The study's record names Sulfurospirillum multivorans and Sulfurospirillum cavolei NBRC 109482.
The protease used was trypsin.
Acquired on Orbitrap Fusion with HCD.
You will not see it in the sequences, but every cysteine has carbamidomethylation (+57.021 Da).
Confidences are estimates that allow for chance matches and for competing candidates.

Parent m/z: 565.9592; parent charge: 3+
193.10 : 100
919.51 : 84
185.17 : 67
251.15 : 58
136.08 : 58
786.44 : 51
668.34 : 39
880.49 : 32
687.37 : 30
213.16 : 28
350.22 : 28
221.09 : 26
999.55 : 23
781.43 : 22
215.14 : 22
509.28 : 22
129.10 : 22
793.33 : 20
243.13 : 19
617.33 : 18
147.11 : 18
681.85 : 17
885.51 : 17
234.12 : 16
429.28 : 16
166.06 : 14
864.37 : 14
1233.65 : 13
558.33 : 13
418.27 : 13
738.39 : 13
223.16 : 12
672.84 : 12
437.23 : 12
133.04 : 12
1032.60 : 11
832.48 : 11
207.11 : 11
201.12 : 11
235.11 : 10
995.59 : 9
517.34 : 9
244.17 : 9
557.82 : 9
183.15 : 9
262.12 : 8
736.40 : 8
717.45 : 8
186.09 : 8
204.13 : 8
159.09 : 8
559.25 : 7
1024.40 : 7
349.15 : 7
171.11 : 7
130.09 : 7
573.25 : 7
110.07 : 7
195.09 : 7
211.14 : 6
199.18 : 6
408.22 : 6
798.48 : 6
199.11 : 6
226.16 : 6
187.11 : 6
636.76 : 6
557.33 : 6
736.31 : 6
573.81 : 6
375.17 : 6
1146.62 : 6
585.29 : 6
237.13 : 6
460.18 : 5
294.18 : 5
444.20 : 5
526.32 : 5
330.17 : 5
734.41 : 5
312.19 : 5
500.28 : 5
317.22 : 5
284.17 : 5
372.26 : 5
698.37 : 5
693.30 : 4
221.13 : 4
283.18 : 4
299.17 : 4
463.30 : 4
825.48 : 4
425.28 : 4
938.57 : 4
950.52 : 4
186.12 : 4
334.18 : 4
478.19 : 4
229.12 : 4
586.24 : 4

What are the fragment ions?
147.11  y(1)
372.26  y(3)
429.28  y(4)
558.33  y(5)
687.37  y(6)
786.44  y(7)
885.51  y(8)
999.55  y(9)
500.28  y(9)(2+)
1146.62  y(10)
573.81  y(10)(2+)
1233.65  y(11)
617.33  y(11)(2+)
681.85  y(12)(2+)
738.39  y(13)(2+)
221.09  b(2)
334.18  b(3)
129.10  y(1)-H2O
130.09  y(1)-NH3
672.84  y(12)-H2O(2+)
193.10  a(2)
283.18  int. GPK
330.17  int. IES
349.15  int. SFN
478.19  int. ESFN
136.08  immonium Y

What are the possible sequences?
GYIESFNVVEEGPKK
Confidence: almost certain, 98%

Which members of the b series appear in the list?
b2 and b3.